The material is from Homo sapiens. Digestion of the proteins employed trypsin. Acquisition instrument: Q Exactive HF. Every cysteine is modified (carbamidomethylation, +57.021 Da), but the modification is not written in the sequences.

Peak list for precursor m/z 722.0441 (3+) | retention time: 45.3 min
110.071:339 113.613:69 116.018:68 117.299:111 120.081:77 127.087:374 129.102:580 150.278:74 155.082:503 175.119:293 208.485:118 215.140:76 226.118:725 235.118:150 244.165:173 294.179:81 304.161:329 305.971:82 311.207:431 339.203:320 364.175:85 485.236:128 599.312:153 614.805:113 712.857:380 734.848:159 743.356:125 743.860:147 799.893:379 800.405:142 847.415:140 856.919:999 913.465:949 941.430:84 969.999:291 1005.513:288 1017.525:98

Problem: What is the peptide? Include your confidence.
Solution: GPALINIQEYPIERHEER
Conf.: 99%

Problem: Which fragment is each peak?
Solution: 856.919 is y13^2 | 913.465 is y14^2 | 226.118 is b3 | 155.082 is b2 | 311.207 is a4 | 799.893 is y12^2 | 127.087 is a2 | 110.071 is imm H | 304.161 is y2 | 339.203 is b4 | 175.119 is y1 | 969.999 is y15^2 | 1005.513 is y16^2 | 734.848 is y11-17^2 | 743.860 is y11^2 M+1 | 485.236 is internal NIQE | 743.356 is y11^2 | 614.805 is y9^2

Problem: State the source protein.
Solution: von Willebrand factor A domain-containing protein 8 (VWA8, A3KMH1), residues 1076 to 1093.

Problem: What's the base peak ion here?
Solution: For m/z 856.919, the assignment is y13^2: the last 13 residues (NIQEYPIERHEER), charge 2+.

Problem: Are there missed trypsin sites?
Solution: Yes; the enzyme missed 1, after R14.

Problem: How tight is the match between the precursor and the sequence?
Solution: By calculation the m/z is 722.0430, which means an error of +1.5 ppm.